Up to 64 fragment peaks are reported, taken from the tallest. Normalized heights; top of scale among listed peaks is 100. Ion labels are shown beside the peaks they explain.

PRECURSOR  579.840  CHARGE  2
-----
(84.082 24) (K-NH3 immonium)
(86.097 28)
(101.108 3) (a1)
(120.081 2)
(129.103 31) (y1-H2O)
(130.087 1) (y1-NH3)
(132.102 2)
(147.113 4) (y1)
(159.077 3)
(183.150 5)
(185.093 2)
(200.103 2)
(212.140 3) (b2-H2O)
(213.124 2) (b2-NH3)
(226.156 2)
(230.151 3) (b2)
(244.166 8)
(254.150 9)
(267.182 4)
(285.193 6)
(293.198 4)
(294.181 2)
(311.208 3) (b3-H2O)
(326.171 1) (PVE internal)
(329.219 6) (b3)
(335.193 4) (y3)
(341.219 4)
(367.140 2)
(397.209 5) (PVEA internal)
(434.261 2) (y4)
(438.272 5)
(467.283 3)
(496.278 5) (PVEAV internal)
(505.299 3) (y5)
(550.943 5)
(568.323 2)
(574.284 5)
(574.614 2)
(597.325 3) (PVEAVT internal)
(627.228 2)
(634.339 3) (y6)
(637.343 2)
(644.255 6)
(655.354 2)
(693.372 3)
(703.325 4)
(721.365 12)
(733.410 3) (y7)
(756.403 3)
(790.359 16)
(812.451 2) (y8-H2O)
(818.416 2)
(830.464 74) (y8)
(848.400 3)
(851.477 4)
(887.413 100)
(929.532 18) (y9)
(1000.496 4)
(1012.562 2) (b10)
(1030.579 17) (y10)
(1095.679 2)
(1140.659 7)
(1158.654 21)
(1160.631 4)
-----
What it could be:
* KTVPVEAVTSK (confidence 99%)
Mods: none
Calculated mass: 1157.6656 Da
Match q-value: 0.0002
Organism: Homo sapiens
Precursor neutral mass: 1157.665 Da

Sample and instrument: The material is from Homo sapiens. Sample details: material: ovarian tumor tissue; clinical group: high-grade serous ovarian carcinoma; extract: MHC class I immunoprecipitated peptides (W6/32). These peptides were analyzed without prior protease digestion. The peptides were measured on Q Exactive HF.